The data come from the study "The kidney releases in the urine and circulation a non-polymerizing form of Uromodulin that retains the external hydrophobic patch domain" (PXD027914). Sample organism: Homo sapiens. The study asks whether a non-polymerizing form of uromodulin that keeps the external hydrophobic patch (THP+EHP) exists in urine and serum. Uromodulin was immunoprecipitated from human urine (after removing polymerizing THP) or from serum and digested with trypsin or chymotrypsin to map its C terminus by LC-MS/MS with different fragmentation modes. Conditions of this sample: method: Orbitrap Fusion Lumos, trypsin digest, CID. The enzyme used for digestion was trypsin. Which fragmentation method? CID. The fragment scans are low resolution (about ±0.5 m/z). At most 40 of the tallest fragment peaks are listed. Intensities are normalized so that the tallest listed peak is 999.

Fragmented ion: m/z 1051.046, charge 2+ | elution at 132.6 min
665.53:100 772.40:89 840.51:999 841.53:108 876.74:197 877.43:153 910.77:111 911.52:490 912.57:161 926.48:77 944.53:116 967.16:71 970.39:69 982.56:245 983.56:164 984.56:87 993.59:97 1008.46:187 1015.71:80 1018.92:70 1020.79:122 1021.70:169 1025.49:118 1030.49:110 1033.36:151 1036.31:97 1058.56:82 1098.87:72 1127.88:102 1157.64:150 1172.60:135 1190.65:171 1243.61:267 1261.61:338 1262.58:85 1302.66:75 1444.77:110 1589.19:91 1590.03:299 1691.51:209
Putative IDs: {"N(+0.98)LSLDIGTEVFAPGPGSGIQK": "probable, 90%"}
Elemental formula: C93H149N23O32
Calculated monoisotopic mass: 2100.0739 Da
Intensity explained: 53%
Bonds covered: 6 of 20
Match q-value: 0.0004
Precursor neutral mass: 2100.077 Da
Residues the ladder does not order: L2-I6, G7-E9, P13-K21
Matched peaks:
840.51: y9
911.52: y10 +A
1058.56: y11 +F
1157.64: y12 +V
1444.77: y15 +GTE
993.59: y20 2+
944.53: b9
1190.65: b11 +VF
1261.61: b12 +A
926.48: b9-H2O
1025.49: b10-H2O
1172.60: b11-H2O
1243.61: b12-H2O
841.53: y9 M+1
912.57: y10 M+1
1262.58: b12 M+1